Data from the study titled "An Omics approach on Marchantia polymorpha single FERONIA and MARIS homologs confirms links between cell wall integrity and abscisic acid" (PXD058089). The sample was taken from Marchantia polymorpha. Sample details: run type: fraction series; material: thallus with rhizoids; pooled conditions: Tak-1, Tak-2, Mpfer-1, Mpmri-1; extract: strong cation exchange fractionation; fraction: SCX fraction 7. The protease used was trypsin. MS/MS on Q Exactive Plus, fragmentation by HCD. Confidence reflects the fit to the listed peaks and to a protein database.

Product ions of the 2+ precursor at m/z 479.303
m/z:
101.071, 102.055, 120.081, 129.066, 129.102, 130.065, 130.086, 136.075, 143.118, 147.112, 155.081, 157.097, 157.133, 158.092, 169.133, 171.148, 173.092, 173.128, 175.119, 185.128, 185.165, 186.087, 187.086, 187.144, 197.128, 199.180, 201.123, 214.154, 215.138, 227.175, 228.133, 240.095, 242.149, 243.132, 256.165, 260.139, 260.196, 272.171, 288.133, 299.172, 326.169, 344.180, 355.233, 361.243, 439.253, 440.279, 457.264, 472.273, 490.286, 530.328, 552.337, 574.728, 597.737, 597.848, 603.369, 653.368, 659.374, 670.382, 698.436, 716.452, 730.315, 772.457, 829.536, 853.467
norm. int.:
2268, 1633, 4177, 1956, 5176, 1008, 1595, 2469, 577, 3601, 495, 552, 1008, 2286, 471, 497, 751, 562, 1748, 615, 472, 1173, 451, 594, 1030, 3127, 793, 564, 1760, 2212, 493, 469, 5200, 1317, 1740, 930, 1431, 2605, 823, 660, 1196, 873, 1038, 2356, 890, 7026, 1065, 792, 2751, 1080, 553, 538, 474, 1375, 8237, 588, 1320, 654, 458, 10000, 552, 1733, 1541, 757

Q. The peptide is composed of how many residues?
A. It has 9 residues.

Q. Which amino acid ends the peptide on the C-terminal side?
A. It is lysine (K).

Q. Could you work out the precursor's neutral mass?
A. The neutral mass is 956.591 Da, from (m/z − 1.00728) × 2.

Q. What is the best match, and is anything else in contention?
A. GAILIETLK
Estimated confidence: 0.99

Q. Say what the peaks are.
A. [(101.071, "a_2"), (102.055, "imm. E"), (129.066, "b_2"), (129.102, "y_1-H2O"), (130.086, "y_1-NH3"), (147.112, "y_1"), (157.133, "internal AI-CO"), (185.128, "internal AI"), (187.144, "internal TL-CO"), (197.128, "internal TL-H2O"), (199.180, "internal IL-CO"), (214.154, "a_3"), (215.138, "internal TL"), (227.175, "internal IL"), (242.149, "b_3"), (243.132, "internal IE"), (260.196, "y_2"), (326.169, "internal IET-H2O"), (344.180, "internal IET"), (355.233, "b_4"), (361.243, "y_3"), (457.264, "internal LIET"), (472.273, "y_4-H2O"), (490.286, "y_4"), (603.369, "y_5"), (698.436, "y_6-H2O"), (716.452, "y_6"), (829.536, "y_7")]

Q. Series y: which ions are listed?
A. y1, y2, y3, y4, y5, y6 and y7.

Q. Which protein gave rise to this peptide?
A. Uncharacterized protein (AXG93_1774s1500, A0A176W1V1), residues 146 to 154.

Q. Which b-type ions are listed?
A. b2, b3 and b4.